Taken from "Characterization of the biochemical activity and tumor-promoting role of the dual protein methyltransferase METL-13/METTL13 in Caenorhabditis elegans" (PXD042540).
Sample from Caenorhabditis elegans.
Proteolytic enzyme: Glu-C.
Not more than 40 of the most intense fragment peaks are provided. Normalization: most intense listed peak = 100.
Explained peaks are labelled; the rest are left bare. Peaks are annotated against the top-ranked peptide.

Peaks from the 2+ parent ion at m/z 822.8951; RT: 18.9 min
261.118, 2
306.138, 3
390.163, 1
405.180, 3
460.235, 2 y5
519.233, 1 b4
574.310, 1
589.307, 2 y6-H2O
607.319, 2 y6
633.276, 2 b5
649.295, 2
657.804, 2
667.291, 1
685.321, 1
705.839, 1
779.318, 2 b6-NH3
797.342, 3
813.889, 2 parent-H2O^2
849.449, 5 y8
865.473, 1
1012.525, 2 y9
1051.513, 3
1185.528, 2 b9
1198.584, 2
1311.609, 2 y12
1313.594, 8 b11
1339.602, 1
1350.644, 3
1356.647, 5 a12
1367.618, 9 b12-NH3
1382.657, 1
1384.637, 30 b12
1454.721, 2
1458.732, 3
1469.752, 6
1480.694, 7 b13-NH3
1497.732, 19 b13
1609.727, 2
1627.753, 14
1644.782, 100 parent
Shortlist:
  WFANNYKNFGAALE (prob. 99%)
Elemental formula: C78H105N19O21; Explained intensity: 77%; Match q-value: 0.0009; Taxon: Caenorhabditis elegans; Neutral mass: 1643.776 Da; Order taken from the database: W1-F2, A3-N4, K7-N8, G10-A11